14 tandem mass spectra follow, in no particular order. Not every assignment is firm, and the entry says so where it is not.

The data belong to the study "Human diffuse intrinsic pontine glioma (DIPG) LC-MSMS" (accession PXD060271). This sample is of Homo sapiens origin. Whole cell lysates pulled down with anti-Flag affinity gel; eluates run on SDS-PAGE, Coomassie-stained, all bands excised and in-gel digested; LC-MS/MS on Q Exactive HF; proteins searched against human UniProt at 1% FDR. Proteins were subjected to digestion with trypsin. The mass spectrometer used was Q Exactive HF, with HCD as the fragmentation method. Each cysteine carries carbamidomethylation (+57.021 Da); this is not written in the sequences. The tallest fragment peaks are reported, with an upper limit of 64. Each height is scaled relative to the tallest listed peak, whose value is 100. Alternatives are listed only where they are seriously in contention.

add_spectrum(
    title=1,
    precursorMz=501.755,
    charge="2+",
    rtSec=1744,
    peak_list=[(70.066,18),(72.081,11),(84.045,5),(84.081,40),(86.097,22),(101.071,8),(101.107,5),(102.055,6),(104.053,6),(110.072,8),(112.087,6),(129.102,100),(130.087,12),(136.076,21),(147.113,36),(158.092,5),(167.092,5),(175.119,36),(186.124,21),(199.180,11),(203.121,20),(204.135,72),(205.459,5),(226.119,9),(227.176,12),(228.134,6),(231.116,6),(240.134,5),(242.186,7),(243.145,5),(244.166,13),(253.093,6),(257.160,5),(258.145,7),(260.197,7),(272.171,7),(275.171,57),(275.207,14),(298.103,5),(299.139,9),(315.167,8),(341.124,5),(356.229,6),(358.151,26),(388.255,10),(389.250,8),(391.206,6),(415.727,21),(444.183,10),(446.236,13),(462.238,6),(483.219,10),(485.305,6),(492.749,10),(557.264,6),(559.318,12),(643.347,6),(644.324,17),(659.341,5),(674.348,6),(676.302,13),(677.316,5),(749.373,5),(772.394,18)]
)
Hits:
* GDRDLPSSR, very high, 99%
Mods: none
Intensity explained: 19%
Cleavages seen: 5 of 8
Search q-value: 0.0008
Protein match: RNA-binding protein 15 (RBM15, Q96T37)
Neutral mass: 1001.495 Da
Annotation: 70.066 immonium P, 86.097 immonium L/I, 112.087 immonium R-17, 158.092 y_1-17, 175.119 y_1, 415.727 y_7^2, 444.183 b_4, 446.236 y_4, 492.749 prec-18^2, 557.264 b_5, 559.318 y_5, 674.348 y_6

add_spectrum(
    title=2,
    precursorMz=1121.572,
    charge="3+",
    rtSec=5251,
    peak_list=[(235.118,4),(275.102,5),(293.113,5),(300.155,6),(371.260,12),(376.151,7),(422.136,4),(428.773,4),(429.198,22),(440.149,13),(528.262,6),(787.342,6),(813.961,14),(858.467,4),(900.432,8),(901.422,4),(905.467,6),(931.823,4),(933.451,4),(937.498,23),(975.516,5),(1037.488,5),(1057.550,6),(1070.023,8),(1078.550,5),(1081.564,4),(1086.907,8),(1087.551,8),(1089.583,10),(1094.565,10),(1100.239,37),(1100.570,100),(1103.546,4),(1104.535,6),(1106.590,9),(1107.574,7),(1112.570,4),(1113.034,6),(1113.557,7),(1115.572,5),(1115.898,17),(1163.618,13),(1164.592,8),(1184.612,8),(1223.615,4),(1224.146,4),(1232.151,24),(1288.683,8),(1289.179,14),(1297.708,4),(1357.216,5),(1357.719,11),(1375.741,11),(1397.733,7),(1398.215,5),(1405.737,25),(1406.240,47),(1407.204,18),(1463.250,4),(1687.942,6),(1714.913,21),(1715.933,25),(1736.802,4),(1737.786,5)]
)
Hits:
* [Acetyl]-SYM[Oxidation]LPHLHNGWQVDQAILSEEDRVVVIR, high, 90%
Mods: acetylation on the N-terminus and oxidation on M3
Intensity explained: 59%
Cleavages seen: 12 of 27
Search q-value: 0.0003
Protein match: Thioredoxin-like protein 4A (TXNL4A, P83876)
Neutral mass: 3361.694 Da
Annotation: 275.102 b_2-18, 293.113 b_2, 371.260 y_6^2, 376.151 b_3-64, 422.136 b_3-18, 428.773 y_7^2, 440.149 b_3, 787.342 b_6, 813.961 y_14^2, 900.432 b_7, 1037.488 b_8, 1078.550 y_27^3, 1100.239 prec-64^3, 1100.570 prec-64^3 M+1, 1106.590 y_19^2, 1115.572 prec-18^3, 1115.898 prec-17^3, 1163.618 y_20^2, 1184.612 y_10-17, 1223.615 y_21-17^2, 1232.151 y_21^2, 1288.683 y_22^2, 1289.179 y_22^2 M+1, 1297.708 y_11-17, 1357.216 y_23^2, 1357.719 y_23^2 M+1, 1405.737 y_24^2, 1406.240 y_24^2 M+1, 1736.802 b_14

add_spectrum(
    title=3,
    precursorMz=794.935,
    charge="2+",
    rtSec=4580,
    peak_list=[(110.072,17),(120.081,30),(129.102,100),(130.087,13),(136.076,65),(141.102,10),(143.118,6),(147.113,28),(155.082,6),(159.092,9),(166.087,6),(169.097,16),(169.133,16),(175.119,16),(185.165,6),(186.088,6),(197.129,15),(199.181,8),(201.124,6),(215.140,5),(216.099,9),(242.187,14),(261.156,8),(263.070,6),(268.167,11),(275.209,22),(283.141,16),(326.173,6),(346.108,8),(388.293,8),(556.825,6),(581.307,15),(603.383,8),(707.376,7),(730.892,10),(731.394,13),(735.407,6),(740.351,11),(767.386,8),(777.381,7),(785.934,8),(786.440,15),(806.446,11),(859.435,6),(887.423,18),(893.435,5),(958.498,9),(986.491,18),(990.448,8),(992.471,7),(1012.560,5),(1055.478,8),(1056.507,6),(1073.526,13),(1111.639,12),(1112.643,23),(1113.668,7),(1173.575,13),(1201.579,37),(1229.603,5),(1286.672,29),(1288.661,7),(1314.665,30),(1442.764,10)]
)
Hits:
* SRFWYFVSQLKK, very high, 99%
Mods: none
Intensity explained: 55%
Cleavages seen: 7 of 11
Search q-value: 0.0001
Protein match: Large ribosomal subunit protein eL20 (RPL18A, Q02543)
Neutral mass: 1587.855 Da
Annotation: 120.081 immonium F, 129.102 y_1-18, 130.087 y_1-17, 136.076 immonium Y, 147.113 y_1, 159.092 immonium W, 275.209 y_2, 388.293 y_3, 603.383 y_5, 740.351 b_5, 785.934 prec-18^2, 786.440 prec-18^2 M+1, 887.423 b_6, 958.498 a_7, 986.491 b_7, 1056.507 b_8-17, 1073.526 b_8, 1201.579 b_9, 1286.672 a_10, 1314.665 b_10, 1442.764 b_11

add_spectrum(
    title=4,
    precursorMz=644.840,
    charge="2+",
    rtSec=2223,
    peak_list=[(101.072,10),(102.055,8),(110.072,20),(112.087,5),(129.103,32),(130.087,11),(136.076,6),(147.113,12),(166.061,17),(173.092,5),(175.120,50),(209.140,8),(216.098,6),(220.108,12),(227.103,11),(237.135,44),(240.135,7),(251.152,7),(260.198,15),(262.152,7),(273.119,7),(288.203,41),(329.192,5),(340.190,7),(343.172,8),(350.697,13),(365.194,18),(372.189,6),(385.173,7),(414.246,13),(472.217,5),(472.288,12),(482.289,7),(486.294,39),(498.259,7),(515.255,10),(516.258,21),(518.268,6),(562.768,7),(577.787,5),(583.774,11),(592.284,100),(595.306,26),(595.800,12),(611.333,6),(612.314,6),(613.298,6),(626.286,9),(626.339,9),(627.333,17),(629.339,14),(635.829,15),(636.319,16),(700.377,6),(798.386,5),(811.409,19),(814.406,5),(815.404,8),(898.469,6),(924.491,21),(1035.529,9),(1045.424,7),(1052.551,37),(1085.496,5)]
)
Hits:
* VHQIAEEHGLR, very high, 99%
Mods: none
Intensity explained: 37%
Cleavages seen: 8 of 10
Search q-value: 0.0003
Protein match: DNA-binding protein SMUBP-2 (IGHMBP2, P38935)
Neutral mass: 1287.665 Da
Annotation: 101.072 immonium Q, 102.055 immonium E, 110.072 immonium H, 112.087 immonium R-17, 175.120 y_1, 209.140 a_2, 237.135 b_2, 288.203 y_2, 365.194 b_3, 482.289 y_4, 518.268 y_9-17^2, 595.306 y_10^2, 611.333 y_5, 811.409 y_7, 924.491 y_8, 1035.529 y_9-17, 1052.551 y_9

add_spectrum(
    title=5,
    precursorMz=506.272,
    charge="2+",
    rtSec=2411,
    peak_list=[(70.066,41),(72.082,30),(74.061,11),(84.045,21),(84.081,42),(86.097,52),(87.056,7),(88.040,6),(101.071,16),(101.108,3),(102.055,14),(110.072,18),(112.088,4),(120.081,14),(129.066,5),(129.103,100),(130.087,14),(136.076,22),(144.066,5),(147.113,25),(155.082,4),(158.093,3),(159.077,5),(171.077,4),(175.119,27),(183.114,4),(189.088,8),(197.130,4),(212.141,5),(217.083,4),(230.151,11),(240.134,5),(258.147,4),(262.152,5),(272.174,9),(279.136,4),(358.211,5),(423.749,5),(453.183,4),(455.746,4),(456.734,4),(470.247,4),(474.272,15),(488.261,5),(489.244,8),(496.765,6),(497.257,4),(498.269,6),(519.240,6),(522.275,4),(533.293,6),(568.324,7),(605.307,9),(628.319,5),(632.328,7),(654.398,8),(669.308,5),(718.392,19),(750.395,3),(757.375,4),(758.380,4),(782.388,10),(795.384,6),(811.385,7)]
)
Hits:
* TKLM[Oxidation]LM[Oxidation]SR, very high, 99%
Mods: oxidation on M4 and oxidation on M6
Intensity explained: 33%
Cleavages seen: 6 of 7
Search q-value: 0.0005
Protein match: RNA-binding protein FXR1 (FXR1, P51114)
Neutral mass: 1010.529 Da
Annotation: 74.061 a_1, 84.081 immonium K-17, 86.097 immonium L/I, 101.108 immonium K, 112.088 immonium R-17, 158.093 y_1-17, 175.119 y_1, 212.141 b_2-18, 230.151 b_2, 262.152 y_2, 423.749 y_7-64^2, 455.746 y_7^2, 474.272 prec-64^2, 497.257 prec-18^2, 522.275 y_4, 605.307 y_5-64, 669.308 y_5, 718.392 y_6-64, 750.395 b_6, 782.388 y_6

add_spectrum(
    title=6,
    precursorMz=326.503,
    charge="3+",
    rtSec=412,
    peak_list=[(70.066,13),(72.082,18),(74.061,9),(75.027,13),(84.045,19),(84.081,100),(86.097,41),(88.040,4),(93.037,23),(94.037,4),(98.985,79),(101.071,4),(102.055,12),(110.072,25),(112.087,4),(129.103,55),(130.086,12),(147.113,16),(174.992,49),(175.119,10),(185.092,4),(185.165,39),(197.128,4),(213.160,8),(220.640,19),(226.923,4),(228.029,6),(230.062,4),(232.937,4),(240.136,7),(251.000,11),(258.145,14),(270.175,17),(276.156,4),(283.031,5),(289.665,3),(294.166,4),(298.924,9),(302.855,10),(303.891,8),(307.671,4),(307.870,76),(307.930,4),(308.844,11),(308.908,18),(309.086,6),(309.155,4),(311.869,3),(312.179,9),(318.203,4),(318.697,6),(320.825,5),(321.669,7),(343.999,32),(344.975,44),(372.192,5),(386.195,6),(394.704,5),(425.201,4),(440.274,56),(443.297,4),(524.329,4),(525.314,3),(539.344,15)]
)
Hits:
* KTNDKDEK, high, 90%
Mods: none
Intensity explained: 25%
Cleavages seen: 4 of 7
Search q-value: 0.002
Protein match: Serrate RNA effector molecule homolog (SRRT, Q9BXP5)
Neutral mass: 976.487 Da
Annotation: 74.061 y_1^2, 84.045 immonium E-18, 84.081 immonium K-17, 88.040 immonium D, 102.055 immonium E, 129.103 y_1-18, 130.086 y_1-17, 147.113 y_1, 258.145 y_2-18, 276.156 y_2, 294.166 b_5^2, 320.825 prec-17^3, 425.201 y_7^2

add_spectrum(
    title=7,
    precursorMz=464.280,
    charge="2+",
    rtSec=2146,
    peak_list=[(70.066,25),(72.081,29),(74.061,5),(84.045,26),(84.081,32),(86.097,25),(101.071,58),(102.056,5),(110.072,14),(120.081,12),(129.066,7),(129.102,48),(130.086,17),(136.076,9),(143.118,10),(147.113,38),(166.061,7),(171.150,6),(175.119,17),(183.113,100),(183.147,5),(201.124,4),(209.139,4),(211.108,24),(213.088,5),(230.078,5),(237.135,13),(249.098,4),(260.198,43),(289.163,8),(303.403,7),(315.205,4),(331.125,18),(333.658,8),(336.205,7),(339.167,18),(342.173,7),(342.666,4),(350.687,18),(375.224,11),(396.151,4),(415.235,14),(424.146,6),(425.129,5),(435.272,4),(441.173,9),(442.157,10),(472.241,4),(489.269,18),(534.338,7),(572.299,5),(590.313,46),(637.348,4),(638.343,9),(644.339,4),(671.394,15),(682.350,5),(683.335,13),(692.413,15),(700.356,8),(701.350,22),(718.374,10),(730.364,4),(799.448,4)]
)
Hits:
* KQHVFLR, high, 90%
Mods: none
Intensity explained: 26%
Cleavages seen: 5 of 6
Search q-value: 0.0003
Protein match: Inositol 1,4,5-trisphosphate-gated calcium channel ITPR1 (ITPR1, Q14643)
Neutral mass: 926.545 Da
Annotation: 72.081 immonium V, 84.045 immonium Q-17, 84.081 immonium K-17, 86.097 immonium L/I, 101.071 immonium Q, 110.072 immonium H, 120.081 immonium F, 175.119 y_1, 336.205 y_5^2, 435.272 y_3, 534.338 y_4, 671.394 y_5, 799.448 y_6

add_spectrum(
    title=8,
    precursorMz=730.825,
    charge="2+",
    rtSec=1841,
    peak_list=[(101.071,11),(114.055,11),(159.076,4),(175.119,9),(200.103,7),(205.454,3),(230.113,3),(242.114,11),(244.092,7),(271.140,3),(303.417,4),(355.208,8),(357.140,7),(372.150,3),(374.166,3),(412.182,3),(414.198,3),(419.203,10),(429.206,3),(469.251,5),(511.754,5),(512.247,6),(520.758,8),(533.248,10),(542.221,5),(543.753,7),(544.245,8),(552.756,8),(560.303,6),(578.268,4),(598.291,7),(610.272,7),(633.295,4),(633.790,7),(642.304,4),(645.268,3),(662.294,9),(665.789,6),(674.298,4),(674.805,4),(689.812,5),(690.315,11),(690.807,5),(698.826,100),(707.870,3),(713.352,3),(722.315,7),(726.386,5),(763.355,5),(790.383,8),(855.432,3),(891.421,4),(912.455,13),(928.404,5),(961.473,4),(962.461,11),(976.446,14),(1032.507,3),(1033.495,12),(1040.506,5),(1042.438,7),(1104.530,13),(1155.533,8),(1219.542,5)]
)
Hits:
* [Acetyl]-AQDQGEKENPM[Oxidation]R, very high, 99%
Mods: acetylation on the N-terminus and oxidation on M11
Intensity explained: 71%
Cleavages seen: 10 of 11
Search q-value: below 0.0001
Protein match: Large ribosomal subunit protein uL5 (RPL11, P62913)
Neutral mass: 1459.635 Da
Annotation: 101.071 immonium Q, 114.055 b_1, 175.119 y_1, 242.114 b_2, 355.208 y_3-64, 357.140 b_3, 372.150 int QDQ, 419.203 y_3, 469.251 y_4-64, 520.758 y_9-64^2, 533.248 y_4, 542.221 b_5, 543.753 y_9-18^2, 544.245 y_9-17^2, 552.756 y_9^2, 598.291 y_5-64, 610.272 y_10^2, 642.304 y_11-64^2, 645.268 y_5-17, 662.294 y_5, 665.789 y_11-17^2, 674.298 y_11^2, 674.805 y_11^2 M+1, 698.826 prec-64^2, 722.315 prec-17^2, 726.386 y_6-64, 790.383 y_6, 855.432 y_7-64, 912.455 y_8-64, 928.404 b_8, 976.446 y_8, 1040.506 y_9-64, 1042.438 b_9, 1104.530 y_9, 1155.533 y_10-64, 1219.542 y_10

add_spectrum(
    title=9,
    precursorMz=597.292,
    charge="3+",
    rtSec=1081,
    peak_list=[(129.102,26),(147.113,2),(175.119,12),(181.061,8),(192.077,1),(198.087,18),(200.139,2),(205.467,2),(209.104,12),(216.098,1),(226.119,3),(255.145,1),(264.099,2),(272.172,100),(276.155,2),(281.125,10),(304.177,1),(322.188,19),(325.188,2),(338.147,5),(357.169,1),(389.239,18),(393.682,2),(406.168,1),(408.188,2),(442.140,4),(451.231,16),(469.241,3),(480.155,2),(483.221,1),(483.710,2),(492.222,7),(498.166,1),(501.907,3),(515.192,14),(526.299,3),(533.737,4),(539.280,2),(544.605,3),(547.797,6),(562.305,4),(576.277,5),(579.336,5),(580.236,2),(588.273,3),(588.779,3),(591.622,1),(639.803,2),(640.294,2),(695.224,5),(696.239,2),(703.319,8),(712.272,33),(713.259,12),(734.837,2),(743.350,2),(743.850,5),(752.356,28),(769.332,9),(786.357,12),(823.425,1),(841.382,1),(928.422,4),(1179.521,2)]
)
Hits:
* SAKPQVNHSQHGESQR, high, 90%
Mods: none
Intensity explained: 15%
Cleavages seen: 9 of 15
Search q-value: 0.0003
Protein match: Caprin-2 (CAPRIN2, Q6IMN6)
Neutral mass: 1788.854 Da
Annotation: 175.119 y_1, 357.169 y_6^2, 501.907 y_13^3, 539.280 b_10^2, 544.605 y_14^3, 576.277 y_5, 591.622 prec-17^3, 639.803 y_11^2, 743.350 y_13-18^2, 743.850 y_13-17^2, 752.356 y_13^2, 841.382 y_7, 928.422 y_8, 1179.521 y_10

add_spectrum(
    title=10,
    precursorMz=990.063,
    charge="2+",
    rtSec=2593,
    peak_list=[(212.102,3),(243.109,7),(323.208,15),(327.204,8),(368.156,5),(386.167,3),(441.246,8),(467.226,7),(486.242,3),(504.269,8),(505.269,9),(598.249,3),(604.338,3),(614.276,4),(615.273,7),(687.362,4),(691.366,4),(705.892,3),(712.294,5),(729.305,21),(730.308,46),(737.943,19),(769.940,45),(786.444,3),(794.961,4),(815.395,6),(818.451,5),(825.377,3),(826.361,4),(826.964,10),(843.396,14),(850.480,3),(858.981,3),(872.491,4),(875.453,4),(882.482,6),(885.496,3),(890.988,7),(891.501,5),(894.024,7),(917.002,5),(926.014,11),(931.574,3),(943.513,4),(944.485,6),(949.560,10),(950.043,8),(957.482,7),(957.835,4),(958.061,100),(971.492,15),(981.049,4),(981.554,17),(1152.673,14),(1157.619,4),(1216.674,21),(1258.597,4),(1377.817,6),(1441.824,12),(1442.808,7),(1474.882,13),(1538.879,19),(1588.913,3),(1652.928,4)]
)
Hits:
* VVQNPPKPVM[Oxidation]TTRPTAVK, high, 90%
Mods: oxidation on M10
Intensity explained: 55%
Cleavages seen: 6 of 17
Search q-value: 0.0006
Protein match: Formin-binding protein 4 (FNBP4, Q8N3X1)
Neutral mass: 1978.111 Da
Annotation: 323.208 int PPK, 327.204 b_3, 441.246 b_4, 737.943 y_14-64^2, 769.940 y_14^2, 794.961 y_15-64^2, 818.451 y_15-17^2, 826.964 y_15^2, 882.482 y_16-17^2, 890.988 y_16^2, 917.002 b_17^2, 958.061 prec-64^2, 981.049 prec-18^2, 981.554 prec-17^2, 1152.673 y_11-64, 1216.674 y_11, 1377.817 y_13-64, 1441.824 y_13, 1474.882 y_14-64, 1538.879 y_14, 1588.913 y_15-64, 1652.928 y_15

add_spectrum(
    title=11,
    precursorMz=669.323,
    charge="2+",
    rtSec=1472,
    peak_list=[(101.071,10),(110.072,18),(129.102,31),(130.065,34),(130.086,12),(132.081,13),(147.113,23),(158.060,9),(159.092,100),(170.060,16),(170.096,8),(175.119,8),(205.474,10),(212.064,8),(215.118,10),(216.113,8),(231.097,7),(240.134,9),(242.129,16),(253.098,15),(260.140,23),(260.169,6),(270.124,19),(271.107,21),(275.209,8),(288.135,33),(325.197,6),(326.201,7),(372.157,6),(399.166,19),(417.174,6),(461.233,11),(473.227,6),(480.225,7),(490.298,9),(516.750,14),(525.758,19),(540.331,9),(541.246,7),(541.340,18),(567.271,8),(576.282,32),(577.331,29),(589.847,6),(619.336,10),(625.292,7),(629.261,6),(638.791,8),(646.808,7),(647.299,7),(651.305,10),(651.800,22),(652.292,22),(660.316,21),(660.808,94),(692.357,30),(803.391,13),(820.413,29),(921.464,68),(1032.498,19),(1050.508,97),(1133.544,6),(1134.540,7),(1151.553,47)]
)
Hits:
* WTETQDSSQKK, very high, 99%
Mods: none
Intensity explained: 69%
Cleavages seen: 9 of 10
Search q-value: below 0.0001
Protein match: Nicotinamide/nicotinic acid mononucleotide adenylyltransferase 1 (NMNAT1, Q9HAN9)
Neutral mass: 1336.631 Da
Annotation: 101.071 immonium Q, 129.102 y_1-18, 130.086 y_1-17, 147.113 y_1, 159.092 immonium W, 231.097 int TE, 260.140 a_2, 270.124 b_2-18, 275.209 y_2, 288.135 b_2, 399.166 b_3-18, 417.174 b_3, 461.233 y_8^2, 490.298 y_4, 516.750 y_9-18^2, 525.758 y_9^2, 567.271 y_10-18^2, 576.282 y_10^2, 577.331 y_5, 629.261 b_5-17, 660.316 prec-18^2, 660.808 prec-17^2, 692.357 y_6, 803.391 y_7-17, 820.413 y_7, 921.464 y_8, 1032.498 y_9-18, 1050.508 y_9, 1133.544 y_10-18, 1134.540 y_10-18 M+1, 1151.553 y_10

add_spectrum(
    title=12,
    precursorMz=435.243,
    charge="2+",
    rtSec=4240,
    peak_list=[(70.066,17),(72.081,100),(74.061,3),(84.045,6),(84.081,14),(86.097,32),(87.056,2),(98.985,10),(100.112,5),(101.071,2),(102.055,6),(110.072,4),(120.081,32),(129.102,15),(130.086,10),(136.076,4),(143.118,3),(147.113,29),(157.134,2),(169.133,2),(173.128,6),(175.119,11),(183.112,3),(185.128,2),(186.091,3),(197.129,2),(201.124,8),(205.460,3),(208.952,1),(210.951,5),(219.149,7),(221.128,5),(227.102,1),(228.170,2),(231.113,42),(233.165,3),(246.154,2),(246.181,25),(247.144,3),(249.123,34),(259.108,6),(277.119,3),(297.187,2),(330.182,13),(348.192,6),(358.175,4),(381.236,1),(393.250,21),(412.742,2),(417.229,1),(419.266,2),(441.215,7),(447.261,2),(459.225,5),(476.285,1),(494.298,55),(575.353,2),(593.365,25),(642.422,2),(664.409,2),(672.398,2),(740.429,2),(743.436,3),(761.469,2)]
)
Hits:
* EFISFVK, low, 50%
* EFLSFVK, low, 50%
Neutral mass: 868.471 Da
Annotation (top candidate): 72.081 immonium V, 84.045 immonium E-18, 84.081 immonium K-17, 86.097 immonium L/I, 102.055 a_1, 120.081 immonium F, 129.102 y_1-18, 130.086 y_1-17, 147.113 y_1, 173.128 int IS-28, 183.112 int IS-18, 201.124 int IS, 219.149 int FV-28, 228.170 y_2-18, 246.181 y_2, 247.144 int FV, 249.123 a_2, 259.108 b_2-18, 277.119 b_2, 297.187 y_5^2, 330.182 int FIS-18, 348.192 int FIS, 393.250 y_3, 447.261 int ISFV, 459.225 b_4-18, 575.353 y_5-18, 593.365 y_5, 740.429 y_6

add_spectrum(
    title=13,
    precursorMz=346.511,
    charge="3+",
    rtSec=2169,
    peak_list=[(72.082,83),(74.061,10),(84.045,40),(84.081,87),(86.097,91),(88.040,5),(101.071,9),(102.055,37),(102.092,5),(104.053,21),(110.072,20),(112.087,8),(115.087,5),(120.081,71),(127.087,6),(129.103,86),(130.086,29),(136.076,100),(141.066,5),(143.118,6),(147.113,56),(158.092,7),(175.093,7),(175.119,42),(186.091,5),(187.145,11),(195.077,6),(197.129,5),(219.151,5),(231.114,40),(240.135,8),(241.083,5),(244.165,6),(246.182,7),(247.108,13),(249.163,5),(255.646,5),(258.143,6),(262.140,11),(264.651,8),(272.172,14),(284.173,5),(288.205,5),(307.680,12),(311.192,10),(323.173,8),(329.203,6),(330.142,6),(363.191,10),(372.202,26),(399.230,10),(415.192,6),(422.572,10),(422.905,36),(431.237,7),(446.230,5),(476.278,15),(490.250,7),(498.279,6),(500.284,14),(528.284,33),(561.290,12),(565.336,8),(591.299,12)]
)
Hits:
* EFEEEKVK, low, 55%
Neutral mass: 1036.511 Da
Annotation: 72.082 immonium V, 74.061 y_1^2, 84.045 immonium E-18, 84.081 immonium K-17, 102.055 a_1, 120.081 immonium F, 129.103 y_1-18, 130.086 y_1-17, 147.113 y_1, 246.182 y_2, 307.680 y_5-18^2, 372.202 y_6-18^2, 446.230 y_7-17^2

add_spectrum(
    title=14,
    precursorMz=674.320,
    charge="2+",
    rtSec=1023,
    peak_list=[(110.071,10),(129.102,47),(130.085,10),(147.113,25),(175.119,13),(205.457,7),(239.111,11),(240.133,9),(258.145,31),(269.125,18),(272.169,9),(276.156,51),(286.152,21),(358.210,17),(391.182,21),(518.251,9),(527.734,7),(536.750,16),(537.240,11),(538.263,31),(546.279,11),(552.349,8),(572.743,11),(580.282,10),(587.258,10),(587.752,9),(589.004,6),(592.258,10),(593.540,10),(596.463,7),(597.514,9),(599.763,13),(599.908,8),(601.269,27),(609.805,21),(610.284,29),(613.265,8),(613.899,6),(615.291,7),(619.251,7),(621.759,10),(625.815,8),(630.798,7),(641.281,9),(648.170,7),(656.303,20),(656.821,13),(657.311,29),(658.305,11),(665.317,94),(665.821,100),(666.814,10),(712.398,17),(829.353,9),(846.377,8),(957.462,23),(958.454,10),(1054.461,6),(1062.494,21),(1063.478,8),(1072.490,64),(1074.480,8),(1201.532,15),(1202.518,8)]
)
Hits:
* ERPEETSKDEK, very high, 99%
Mods: none
Intensity explained: 56%
Cleavages seen: 6 of 10
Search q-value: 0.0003
Protein match: Teashirt homolog 2 (TSHZ2, Q9NRE2)
Neutral mass: 1346.625 Da
Annotation: 129.102 y_1-18, 130.085 y_1-17, 147.113 y_1, 258.145 y_2-18, 269.125 b_2-17, 276.156 y_2, 286.152 b_2, 391.182 y_3, 536.750 b_9^2, 592.258 b_10-18^2, 601.269 b_10^2, 609.805 y_10^2, 641.281 b_5, 665.317 prec-18^2, 665.821 prec-18^2 M+1, 957.462 b_8, 1062.494 y_9, 1072.490 b_9, 1201.532 b_10